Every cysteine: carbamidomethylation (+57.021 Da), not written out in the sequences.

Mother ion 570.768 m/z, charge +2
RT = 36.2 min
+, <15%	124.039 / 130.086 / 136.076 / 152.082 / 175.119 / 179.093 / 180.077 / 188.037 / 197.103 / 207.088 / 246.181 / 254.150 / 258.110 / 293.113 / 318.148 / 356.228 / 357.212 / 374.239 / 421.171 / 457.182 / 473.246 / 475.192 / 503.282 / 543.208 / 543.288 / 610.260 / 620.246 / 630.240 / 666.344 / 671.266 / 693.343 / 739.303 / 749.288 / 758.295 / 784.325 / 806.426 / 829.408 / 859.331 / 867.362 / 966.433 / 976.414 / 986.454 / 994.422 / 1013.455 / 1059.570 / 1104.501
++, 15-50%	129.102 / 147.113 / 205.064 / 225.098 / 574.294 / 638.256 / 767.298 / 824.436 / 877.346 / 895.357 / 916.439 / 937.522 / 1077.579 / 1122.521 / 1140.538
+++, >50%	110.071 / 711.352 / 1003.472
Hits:
#1 HSSYYEQVK, 99%
Modified residues: none
Molecular formula: C51H73N13O17
Calculated mass: 1139.5247 Da
Bonds covered: 8 of 8
Order taken from the database: none
Peak assignments: 110.071 [Imm-H], 129.102 [y1-H2O], 130.086 [y1-NH3], 136.076 [Imm-Y], 147.113 [y1], 197.103 [a2], 207.088 [b2-H2O], 225.098 [b2], 246.181 [y2], 258.110 [internal EQ], 293.113 [internal YE], 356.228 [y3-H2O], 357.212 [y3-NH3], 374.239 [y3], 421.171 [internal YEQ], 457.182 [b4-H2O], 475.192 [b4], 503.282 [y4], 543.208 [internal SYYE], 610.260 [a5], 620.246 [b5-H2O], 638.256 [b5], 666.344 [y5], 739.303 [a6], 749.288 [b6-H2O], 767.298 [b6], 829.408 [y6], 867.362 [a7], 877.346 [b7-H2O], 895.357 [b7], 916.439 [y7], 966.433 [a8], 976.414 [b8-H2O], 986.454 [y8-NH3], 994.422 [b8], 1003.472 [y8], 1140.538 [p]

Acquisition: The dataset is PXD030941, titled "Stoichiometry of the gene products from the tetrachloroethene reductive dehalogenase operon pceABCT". Cell-free extracts and soluble and membrane fractions from cultures grown on H2 with tetrachloroethene were analysed by discovery shotgun proteomics. These runs guided peptide selection for a targeted, heavy-peptide quantification. The proteins underwent trypsin digestion. Acquired on Orbitrap Exploris 480.